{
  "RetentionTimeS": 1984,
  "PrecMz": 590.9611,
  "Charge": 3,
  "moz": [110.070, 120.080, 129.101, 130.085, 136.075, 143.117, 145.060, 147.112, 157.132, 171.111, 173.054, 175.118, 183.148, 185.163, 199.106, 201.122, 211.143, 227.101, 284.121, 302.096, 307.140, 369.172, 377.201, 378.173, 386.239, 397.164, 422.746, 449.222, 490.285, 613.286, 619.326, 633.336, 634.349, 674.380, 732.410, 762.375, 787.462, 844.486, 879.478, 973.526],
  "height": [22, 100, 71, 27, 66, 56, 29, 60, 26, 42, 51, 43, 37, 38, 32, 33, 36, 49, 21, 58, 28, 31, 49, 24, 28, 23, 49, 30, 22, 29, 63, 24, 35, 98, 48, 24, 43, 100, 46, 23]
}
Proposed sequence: AVAEQNPADIEALAAC[Carbamidomethyl]K
Confidence: high
PTMs: carbamidomethylation on C16
Elemental formula: C74H123N21O27S
Precursor mass error: -0.2 ppm
Backbone bonds with an ion: 8 of 16
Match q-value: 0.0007
Measured neutral mass: 1769.861 Da
Residues the ladder does not order: A1-V2, A3-N6, P7-I10, A12-L13
Peak identities: y1-H2O 129.101 | y1-NH3 130.085 | a2 143.117 | y1 147.112 | b2 171.111 | y2 307.140 | y3 378.173 | y4 449.222 | b6 613.286 | y6 633.336 | y7 762.375

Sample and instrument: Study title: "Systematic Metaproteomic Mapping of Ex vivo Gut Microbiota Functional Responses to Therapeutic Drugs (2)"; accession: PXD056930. Experimental condition: organism: human gut metagenome; material: feces (ex vivo cultured gut microbiota). The digestion used trypsin. Recorded with HCD fragmentation (instrument: Orbitrap Exploris 480).